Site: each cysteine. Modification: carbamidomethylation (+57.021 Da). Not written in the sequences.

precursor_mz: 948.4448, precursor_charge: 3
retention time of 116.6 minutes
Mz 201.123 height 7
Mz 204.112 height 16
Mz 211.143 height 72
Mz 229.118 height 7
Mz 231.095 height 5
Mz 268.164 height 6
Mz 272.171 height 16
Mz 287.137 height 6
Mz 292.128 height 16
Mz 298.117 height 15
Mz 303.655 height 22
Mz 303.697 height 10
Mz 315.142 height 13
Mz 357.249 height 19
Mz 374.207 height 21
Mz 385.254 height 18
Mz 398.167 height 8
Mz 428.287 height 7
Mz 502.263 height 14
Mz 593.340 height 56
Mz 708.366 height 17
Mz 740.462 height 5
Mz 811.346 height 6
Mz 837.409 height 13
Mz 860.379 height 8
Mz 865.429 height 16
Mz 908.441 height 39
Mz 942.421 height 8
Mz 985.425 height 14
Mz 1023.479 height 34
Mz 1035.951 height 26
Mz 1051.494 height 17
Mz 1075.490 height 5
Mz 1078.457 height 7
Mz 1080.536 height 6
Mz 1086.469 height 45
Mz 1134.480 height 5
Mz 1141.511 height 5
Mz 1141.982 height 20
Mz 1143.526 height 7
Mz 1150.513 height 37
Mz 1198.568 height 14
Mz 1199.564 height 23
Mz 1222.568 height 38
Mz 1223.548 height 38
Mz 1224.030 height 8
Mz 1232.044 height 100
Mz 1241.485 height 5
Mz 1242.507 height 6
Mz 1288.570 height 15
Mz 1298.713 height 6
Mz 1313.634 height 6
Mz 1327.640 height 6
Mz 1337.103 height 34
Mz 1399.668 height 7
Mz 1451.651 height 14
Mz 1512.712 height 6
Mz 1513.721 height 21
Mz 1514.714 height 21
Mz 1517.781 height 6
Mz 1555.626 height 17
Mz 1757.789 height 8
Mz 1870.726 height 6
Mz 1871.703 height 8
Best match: AVPIYQTTSYVFNDAQDAEDSFALR with a sodium ion in place of a proton (+21.982 Da); the site is not settled - fairly confident
Protein: O-acetylhomoserine aminocarboxypropyltransferase/cysteine synthase (IGS65_002430, A0AAX1K3H3)
Protein positions: 26-50
Organism: Streptococcus mutans
Precursor neutral mass: 2842.313 Da
Peak annotations: 1232.044 is y21++ | 211.143 is internal PI | 593.340 is y5+ | 1086.469 is y19++ | 908.441 is y8+ | 1222.568 is y11+ | 1150.513 is y20++ | 1337.103 is y23++ | 1023.479 is y9+ | 1035.951 is y18++ | 374.207 is internal PIY | 1141.982 is y20-NH3++ | 708.366 is y6+ | 292.128 is internal YQ | 1288.570 is y22++ | 985.425 is y17++ | 502.263 is internal PIYQ | 837.409 is y7+ | 860.379 is y15++ | 942.421 is parent-H2O+++ | 268.164 is b3+ | 1141.511 is y20-H2O++

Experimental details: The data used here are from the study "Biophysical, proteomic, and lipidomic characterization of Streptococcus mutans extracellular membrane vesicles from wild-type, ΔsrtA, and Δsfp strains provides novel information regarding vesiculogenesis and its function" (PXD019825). Organism of origin: Streptococcus mutans serotype C. The sample: material: cytoplasmic membrane; medium: Terleckyj defined medium; genotype: wild type. Protease used: trypsin. Recorded on Q Exactive HF.